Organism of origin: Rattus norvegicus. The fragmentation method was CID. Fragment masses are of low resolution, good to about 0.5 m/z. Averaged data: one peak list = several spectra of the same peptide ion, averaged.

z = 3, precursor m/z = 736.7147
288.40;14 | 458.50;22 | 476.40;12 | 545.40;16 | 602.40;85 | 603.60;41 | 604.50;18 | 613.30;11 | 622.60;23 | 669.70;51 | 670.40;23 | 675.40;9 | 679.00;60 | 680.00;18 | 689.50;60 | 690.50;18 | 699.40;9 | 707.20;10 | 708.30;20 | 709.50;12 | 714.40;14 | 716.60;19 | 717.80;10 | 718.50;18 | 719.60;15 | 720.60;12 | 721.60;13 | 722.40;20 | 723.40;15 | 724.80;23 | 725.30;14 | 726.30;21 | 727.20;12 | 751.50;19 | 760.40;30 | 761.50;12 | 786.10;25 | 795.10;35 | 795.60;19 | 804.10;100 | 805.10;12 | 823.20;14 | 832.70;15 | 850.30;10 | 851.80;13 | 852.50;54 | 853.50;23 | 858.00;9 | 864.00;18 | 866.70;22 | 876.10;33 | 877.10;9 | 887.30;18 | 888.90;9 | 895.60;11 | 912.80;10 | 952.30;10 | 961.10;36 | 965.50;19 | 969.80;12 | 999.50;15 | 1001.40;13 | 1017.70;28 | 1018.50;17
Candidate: SPHAASTYSLDILYSGSGILR - 0.90
Chemical formula: C98H154N26O32 | Calculated monoisotopic mass: 2207.1222 Da | Cleavages seen: 8 of 20 | Protein match: Microsomal triglyceride transfer protein large subunit (Mttp, D4A1W8) | Protein positions: 624-644 | Organism: Rattus norvegicus
Annotation:
804.10 b15 2+
602.40 y6
689.50 y7
679.00 b13 2+
852.50 y8
603.60 y6 iso1
961.10 b19 2+
795.10 b15-H2O 2+
876.10 b17 2+
760.40 b14 2+
1017.70 b20 2+
853.50 y8 iso1
622.60 b12 2+
458.50 y4
965.50 y9
690.50 y7 iso1
545.40 y5
832.70 b16 2+
288.40 y2